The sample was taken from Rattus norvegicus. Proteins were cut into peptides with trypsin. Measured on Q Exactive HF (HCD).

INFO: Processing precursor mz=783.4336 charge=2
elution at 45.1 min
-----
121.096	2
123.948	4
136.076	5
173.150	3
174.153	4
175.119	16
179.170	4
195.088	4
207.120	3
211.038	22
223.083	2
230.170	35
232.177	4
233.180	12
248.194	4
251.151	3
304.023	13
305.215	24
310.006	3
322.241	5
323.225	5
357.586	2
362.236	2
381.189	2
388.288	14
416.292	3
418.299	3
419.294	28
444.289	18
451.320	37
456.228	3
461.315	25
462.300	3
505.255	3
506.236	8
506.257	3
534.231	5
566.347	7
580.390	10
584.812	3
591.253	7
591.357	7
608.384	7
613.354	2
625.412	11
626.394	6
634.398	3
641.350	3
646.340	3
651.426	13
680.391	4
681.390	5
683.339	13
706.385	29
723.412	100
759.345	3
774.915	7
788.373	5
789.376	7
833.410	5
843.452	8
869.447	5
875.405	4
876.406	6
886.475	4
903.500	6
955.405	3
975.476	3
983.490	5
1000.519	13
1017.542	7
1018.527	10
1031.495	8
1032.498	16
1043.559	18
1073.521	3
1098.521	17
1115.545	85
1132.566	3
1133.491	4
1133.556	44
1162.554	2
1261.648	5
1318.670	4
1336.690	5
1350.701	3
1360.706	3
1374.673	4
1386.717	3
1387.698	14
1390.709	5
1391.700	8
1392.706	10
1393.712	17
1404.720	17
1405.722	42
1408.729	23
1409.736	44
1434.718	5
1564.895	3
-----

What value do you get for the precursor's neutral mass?
1564.853 Da. Working: subtract the proton mass 1.00728 from the m/z, then multiply by 2.

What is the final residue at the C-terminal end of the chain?
K = lysine.

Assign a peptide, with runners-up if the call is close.
* [TMTpro]-RFDYNDK[TMTpro] (99%)

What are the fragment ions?
136.076 is imm(Y), 305.215 is whole tag, 451.320 is y_1, 461.315 is b_1, 566.347 is y_2, 580.390 is a_2, 591.357 is b_2-NH3, 608.384 is b_2, 680.391 is y_3, 706.385 is b_3-NH3, 723.412 is b_3, 774.915 is p-NH3^2, 843.452 is y_4, 869.447 is b_4-NH3, 886.475 is b_4, 983.490 is b_5-NH3, 1000.519 is b_5, 1098.521 is b_6-NH3, 1115.545 is b_6

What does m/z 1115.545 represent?
m/z 1115.545: b_6, the first 6 residues (RFDYND), charge 1+.

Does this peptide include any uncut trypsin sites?
1, C-terminal to R1.